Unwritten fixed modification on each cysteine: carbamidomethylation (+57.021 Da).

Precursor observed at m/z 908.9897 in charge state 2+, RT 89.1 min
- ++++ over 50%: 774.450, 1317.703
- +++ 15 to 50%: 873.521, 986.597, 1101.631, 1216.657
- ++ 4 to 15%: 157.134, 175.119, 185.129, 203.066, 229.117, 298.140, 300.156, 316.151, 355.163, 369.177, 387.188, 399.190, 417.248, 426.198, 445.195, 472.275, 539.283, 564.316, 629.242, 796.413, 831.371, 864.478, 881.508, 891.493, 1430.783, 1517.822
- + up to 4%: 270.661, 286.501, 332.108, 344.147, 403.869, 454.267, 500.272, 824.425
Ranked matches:
1) ALDSLTDDLVPIFLER - 0.99
Mods: none; Calculated monoisotopic mass: 1815.9618 Da; Bond coverage: 12 of 15; From protein: Uncharacterized protein (EHI_013020, C4LX73); Position in protein: 576-591; Protein's organism: Entamoeba histolytica; Observed mass: 1815.965 Da; Residues whose order the peaks leave open: A1-L2, P11-I12, L14-E15
Peak assignments: {"y6": 774.450, "y11": 1317.703, "y7": 873.521, "y10": 1216.657, "y8": 986.597, "y9": 1101.631, "b4-H2O": 369.177, "b2": 185.129, "b4": 387.188, "a2": 157.134, "y1": 175.119, "b3": 300.156, "LDS internal": 316.151, "y4": 564.316, "y12": 1430.783, "DS internal": 203.066, "b8": 831.371, "a5": 472.275, "LTDD internal": 445.195, "y3": 417.248, "LDS-H2O internal": 298.140, "LD internal": 229.117, "y13": 1517.822, "TDD internal": 332.108, "b5": 500.272, "DDL internal": 344.147}

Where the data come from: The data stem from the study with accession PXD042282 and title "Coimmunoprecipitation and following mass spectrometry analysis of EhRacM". Organism of origin: Entamoeba histolytica HM-1:IMSS. DSP crosslinking, anti-HA agarose immunoprecipitation, HA-peptide elution; SP3 cleanup, reduction/alkylation, on-bead trypsin digestion; nanoLC C18 reverse-phase, Orbitrap Fusion Lumos DDA with HCD; Mascot/Scaffold search. The sample: strain: HM-1:IMSS; material: trophozoites; genotype: HA-EhRacM overexpression; treatment: DSP crosslinking; medium: BIS medium; extract: anti-HA co-immunoprecipitation eluate. Enzyme: trypsin. Acquired on Orbitrap Fusion Lumos.